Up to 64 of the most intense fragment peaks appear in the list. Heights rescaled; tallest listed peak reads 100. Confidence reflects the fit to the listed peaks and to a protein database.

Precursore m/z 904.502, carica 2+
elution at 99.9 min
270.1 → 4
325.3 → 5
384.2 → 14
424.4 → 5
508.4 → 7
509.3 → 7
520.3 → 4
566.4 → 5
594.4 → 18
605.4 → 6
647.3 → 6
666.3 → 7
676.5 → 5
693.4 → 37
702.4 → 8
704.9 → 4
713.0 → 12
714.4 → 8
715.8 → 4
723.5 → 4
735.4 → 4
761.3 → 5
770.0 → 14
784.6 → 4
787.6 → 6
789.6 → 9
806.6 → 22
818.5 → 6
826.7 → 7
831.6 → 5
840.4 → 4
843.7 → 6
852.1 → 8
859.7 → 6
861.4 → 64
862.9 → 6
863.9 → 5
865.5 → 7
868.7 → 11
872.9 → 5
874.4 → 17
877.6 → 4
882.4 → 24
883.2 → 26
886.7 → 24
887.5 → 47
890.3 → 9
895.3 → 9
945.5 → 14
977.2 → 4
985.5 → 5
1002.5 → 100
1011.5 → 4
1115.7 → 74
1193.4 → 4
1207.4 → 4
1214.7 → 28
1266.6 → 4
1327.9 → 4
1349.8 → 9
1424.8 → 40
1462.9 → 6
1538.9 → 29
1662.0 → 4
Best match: (+57.02)-VLNPIVIGNENEIQAK
Certainty: probable
Modifications: carbamidomethylation on the N-terminus | Chemical formula: C79H134N22O26 | Theoretical neutral mass: 1806.9840 Da | Bonds covered: 13 of 15 | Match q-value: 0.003 | Source protein: Phosphate acetyltransferase (pta, P39646) | Protein positions: 41-56 | Protein's organism: Bacillus subtilis
Peaks accounted for:
270.1 → 4 [b2]
325.3 → 5 [unknown]
384.2 → 14 [b3]
424.4 → 5 [unknown]
508.4 → 7 [unknown]
509.3 → 7 [unknown]
520.3 → 4 [unknown]
566.4 → 5 [a5]
594.4 → 18 [b5]
605.4 → 6 [unknown]
647.3 → 6 [unknown]
666.3 → 7 [unknown]
676.5 → 5 [b6-NH3]
693.4 → 37 [b6]
702.4 → 8 [y6]
704.9 → 4 [unknown]
713.0 → 12 [y13^2]
714.4 → 8 [unknown]
715.8 → 4 [unknown]
723.5 → 4 [unknown]
735.4 → 4 [unknown]
761.3 → 5 [unknown]
770.0 → 14 [y14^2]
784.6 → 4 [unknown]
787.6 → 6 [unknown]
789.6 → 9 [b7-NH3]
806.6 → 22 [b7]
818.5 → 6 [unknown]
826.7 → 7 [y15^2]
831.6 → 5 [y7]
840.4 → 4 [unknown]
843.7 → 6 [unknown]
852.1 → 8 [unknown]
859.7 → 6 [unknown]
861.4 → 64 [unknown]
862.9 → 6 [unknown]
863.9 → 5 [unknown]
865.5 → 7 [unknown]
868.7 → 11 [unknown]
872.9 → 5 [unknown]
874.4 → 17 [unknown]
877.6 → 4 [unknown]
882.4 → 24 [unknown]
883.2 → 26 [unknown]
886.7 → 24 [unknown]
887.5 → 47 [unknown]
890.3 → 9 [unknown]
895.3 → 9 [p-H2O^2]
945.5 → 14 [y8]
977.2 → 4 [unknown]
985.5 → 5 [y9-NH3]
1002.5 → 100 [y9]
1011.5 → 4 [unknown]
1115.7 → 74 [y10]
1193.4 → 4 [unknown]
1207.4 → 4 [unknown]
1214.7 → 28 [y11]
1266.6 → 4 [unknown]
1327.9 → 4 [y12]
1349.8 → 9 [b12]
1424.8 → 40 [y13]
1462.9 → 6 [b13]
1538.9 → 29 [y14]
1662.0 → 4 [b15]

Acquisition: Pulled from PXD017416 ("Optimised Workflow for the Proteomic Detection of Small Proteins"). Sampled organism(s): Bacillus subtilis subsp. subtilis str. 168. Conditions of this sample: strain: 168 trp+; material: cells; extract: Lys-C digest; method: LTQ Orbitrap Elite, CID. For these spectra the fragmentation method was CID. Low-resolution MS/MS; allow 0.5 m/z on fragment masses.